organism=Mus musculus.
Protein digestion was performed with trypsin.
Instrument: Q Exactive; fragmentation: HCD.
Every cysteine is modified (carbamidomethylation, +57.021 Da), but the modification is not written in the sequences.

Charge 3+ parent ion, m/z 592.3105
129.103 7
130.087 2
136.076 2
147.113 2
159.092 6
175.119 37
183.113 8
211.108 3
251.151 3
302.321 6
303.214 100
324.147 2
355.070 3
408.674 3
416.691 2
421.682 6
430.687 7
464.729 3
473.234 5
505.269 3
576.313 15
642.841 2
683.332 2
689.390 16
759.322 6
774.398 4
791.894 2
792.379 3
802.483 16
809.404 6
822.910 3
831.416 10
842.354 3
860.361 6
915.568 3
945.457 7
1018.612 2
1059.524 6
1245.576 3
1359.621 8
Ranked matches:
- INGEWHTIILASDKR with a sodium ion in place of a proton (+21.982 Da) (unlocalised) (prob. 90%)
Observed mass: 1773.910 Da
Ion assignments: {"175.119": "y1", "303.214": "y2", "505.269": "y4", "576.313": "y5", "689.390": "y6", "802.483": "y7", "915.568": "y8", "774.398": "y13 2+", "831.416": "y14 2+", "759.322": "b6", "860.361": "b7", "430.687": "b7 2+", "822.910": "y14-NH3 2+", "211.108": "b2-NH3", "842.354": "b7-H2O", "421.682": "b7-H2O 2+", "791.894": "b14-H2O 2+", "792.379": "b14-NH3 2+", "324.147": "int WH", "159.092": "imm(W)"}